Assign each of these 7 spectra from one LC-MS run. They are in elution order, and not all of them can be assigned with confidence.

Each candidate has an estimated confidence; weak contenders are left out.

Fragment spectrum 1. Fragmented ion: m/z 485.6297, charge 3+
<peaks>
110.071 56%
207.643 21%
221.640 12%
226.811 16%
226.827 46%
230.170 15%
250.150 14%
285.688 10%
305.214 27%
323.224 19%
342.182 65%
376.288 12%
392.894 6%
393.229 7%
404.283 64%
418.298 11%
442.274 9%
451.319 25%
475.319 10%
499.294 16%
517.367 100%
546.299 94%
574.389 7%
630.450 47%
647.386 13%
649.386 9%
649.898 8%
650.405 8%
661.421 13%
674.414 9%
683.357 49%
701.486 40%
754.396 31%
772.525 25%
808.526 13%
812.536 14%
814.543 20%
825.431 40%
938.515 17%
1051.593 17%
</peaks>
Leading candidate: (+304.21)-VIIAAHGNSLR
ID confidence: 0.99
Mass error: -1.2 ppm
Matched peaks:
  110.071 immonium H
  305.214 tag ion
  342.182 y6^2+
  376.288 a1
  404.283 b1
  517.367 b2
  546.299 y5
  630.450 b3
  683.357 y6
  701.486 b4
  754.396 y7
  772.525 b5
  825.431 y8
  938.515 y9
  1051.593 y10

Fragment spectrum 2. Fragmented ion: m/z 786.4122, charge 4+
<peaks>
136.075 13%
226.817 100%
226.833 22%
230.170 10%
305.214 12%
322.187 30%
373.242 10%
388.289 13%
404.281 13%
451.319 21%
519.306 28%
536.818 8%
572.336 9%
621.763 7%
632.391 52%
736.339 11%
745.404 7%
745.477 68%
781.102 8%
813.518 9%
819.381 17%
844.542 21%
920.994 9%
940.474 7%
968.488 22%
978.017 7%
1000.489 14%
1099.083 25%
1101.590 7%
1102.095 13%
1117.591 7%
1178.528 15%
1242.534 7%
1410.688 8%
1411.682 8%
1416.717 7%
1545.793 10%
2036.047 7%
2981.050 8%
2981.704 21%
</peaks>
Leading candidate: (+304.21)-VDILVNNAGGGGPK(+304.21)PFDM(+15.99)PMADFR
ID confidence: 0.90
Mass error: -1.3 ppm
Matched peaks:
  305.214 tag ion
  322.187 y2
  404.281 b1
  519.306 b2
  621.763 y10^2+
  632.391 b3
  736.339 y6
  745.477 b4
  819.381 y7-CH4SO
  844.542 b5
  968.488 y16-CH4SO^2+
  1000.489 y16^2+
  1178.528 y10-CH4SO
  1242.534 y10

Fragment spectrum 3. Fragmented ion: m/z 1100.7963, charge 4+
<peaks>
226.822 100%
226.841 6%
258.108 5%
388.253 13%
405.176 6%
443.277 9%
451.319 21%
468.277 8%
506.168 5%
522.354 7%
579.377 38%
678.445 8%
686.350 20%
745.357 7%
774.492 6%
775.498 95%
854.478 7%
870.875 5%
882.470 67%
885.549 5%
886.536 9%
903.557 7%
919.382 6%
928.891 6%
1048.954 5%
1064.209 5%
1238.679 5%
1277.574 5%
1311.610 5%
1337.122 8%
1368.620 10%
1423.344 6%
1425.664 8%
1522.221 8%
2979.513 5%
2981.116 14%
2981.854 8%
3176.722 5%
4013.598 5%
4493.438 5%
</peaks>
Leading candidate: (+304.21)-YSMPVPM(+15.99)M(+15.99)NIINGGEHADNNVDIQEFMIQPVGAK(+304.21)
ID confidence: 0.75
Runners-up: (+304.21)-YSMPVPMM(+15.99)NIINGGEHADNNVDIQEFM(+15.99)IQPVGAK(+304.21) (confidence 0.05); (+304.21)-YSMPVPM(+15.99)MNIINGGEHADNNVDIQEFM(+15.99)IQPVGAK(+304.21) (confidence 0.05)
Positional isomers that this scan does not fully resolve.
Matched peaks, taking the likeliest candidate:
  258.108 QE internal
  388.253 y5^2+
  405.176 QEF internal
  451.319 y1
  468.277 b1
  522.354 y2
  579.377 y3
  678.445 y4
  686.350 b3
  775.498 y5
  854.478 a5
  882.470 b5
  886.536 y6-NH3
  903.557 y6
  1368.620 b22^2+

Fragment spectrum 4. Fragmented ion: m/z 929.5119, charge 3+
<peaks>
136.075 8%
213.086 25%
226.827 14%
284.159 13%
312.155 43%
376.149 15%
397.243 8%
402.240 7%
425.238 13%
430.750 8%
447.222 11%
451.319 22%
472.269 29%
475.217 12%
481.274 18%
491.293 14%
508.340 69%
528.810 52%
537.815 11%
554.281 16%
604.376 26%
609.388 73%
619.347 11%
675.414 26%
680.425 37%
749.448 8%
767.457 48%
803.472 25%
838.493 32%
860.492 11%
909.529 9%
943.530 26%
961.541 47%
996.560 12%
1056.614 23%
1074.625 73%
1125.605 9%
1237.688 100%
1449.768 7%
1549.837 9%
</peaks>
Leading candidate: (+304.21)-WLAQGTIYPDVIESAASATGK(+304.21)
ID confidence: 0.99
Mass error: -0.3 ppm
Matched peaks:
  136.075 immonium Y
  213.086 PD internal
  312.155 PDV internal
  376.149 YPD internal
  425.238 PDVI internal
  451.319 y1
  475.217 YPDV internal
  491.293 b1
  508.340 y2
  554.281 PDVIE internal
  604.376 b2
  609.388 y3
  675.414 b3
  680.425 y4
  749.448 y5-H2O
  767.457 y5
  803.472 b4
  838.493 y6
  860.492 b5
  909.529 y7
  943.530 b6-H2O
  961.541 b6
  996.560 y8
  1056.614 b7-H2O
  1074.625 b7
  1125.605 y9
  1237.688 b8
  1449.768 b10
  1549.837 y13

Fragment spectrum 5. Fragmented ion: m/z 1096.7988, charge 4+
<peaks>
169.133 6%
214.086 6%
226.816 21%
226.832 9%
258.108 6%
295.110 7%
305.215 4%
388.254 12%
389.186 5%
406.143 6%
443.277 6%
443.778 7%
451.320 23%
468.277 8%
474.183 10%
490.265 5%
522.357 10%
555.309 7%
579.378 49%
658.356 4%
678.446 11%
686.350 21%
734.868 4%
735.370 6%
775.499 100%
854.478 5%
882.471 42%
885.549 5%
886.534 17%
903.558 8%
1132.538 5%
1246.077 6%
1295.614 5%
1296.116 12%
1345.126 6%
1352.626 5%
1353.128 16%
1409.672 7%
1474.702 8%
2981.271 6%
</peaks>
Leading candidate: (+304.21)-YSMPVPMMNIINGGEHADNNVDIQEFM(+15.99)IQPVGAK(+304.21)
ID confidence: 0.90
Mass error: +0.1 ppm
Matched peaks:
  258.108 QE internal
  295.110 FM(+15.99) internal
  305.215 tag ion
  388.254 y5^2+
  389.186 M(+15.99)IQ internal
  451.320 y1
  468.277 b1
  474.183 PMMN internal
  522.357 y2
  555.309 b2
  579.378 y3
  658.356 a3
  678.446 y4
  686.350 b3
  775.499 y5
  854.478 a5
  882.471 b5
  886.534 y6-NH3
  903.558 y6
  1352.626 b22^2+
  1353.128 b22^2+ isotope

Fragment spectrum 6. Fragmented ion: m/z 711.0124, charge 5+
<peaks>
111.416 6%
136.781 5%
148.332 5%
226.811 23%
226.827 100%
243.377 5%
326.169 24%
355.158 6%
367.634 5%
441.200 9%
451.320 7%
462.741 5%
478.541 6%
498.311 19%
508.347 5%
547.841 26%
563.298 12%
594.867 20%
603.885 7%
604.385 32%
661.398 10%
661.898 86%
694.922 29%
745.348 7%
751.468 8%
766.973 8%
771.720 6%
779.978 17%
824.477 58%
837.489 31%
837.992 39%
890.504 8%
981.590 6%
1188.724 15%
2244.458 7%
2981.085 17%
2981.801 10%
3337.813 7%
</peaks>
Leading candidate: (+304.21)-SK(+304.21)GNVIDPLDMVDGISLPELLEK(+304.21)R
ID confidence: 0.90
Mass error: -0.2 ppm
Matched peaks:
  326.169 IDP internal
  441.200 DPLD internal
  498.311 b4^2+
  547.841 b5^2+
  594.867 y7^2+
  604.385 b6^2+
  661.898 b7^2+
  694.922 y9^2+
  751.468 y10^2+
  766.973 b9^2+
  779.978 y11^2+
  824.477 b10^2+
  837.489 y12^2+
  837.992 y12^2+ isotope
  1188.724 y7

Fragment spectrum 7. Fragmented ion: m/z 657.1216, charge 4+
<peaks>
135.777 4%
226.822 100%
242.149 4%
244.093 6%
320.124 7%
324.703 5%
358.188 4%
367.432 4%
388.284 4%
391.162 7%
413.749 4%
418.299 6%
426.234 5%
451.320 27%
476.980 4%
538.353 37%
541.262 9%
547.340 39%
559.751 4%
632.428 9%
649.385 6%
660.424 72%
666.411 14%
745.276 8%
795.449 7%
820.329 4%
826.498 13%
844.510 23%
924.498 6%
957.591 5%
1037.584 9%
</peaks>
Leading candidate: (+304.21)-LELPSLQDFGALLEEQSK(+304.21)
ID confidence: 0.99
Mass error: +0.6 ppm
Matched peaks:
  242.149 LQ internal
  244.093 QD internal
  320.124 DFG internal
  324.703 y3-H2O^2+
  391.162 QDF internal
  418.299 b1
  426.234 PSLQ internal
  451.320 y1
  538.353 y2
  541.262 PSLQD internal
  547.340 b2
  632.428 a3
  649.385 y3-NH3
  660.424 b3
  666.411 y3
  795.449 y4
  826.498 b5-H2O
  844.510 b5
  924.498 y5
  957.591 b6
  1037.584 y6

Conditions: Proteins were cut into peptides with trypsin. Mass spectrometer used: Orbitrap Fusion Lumos.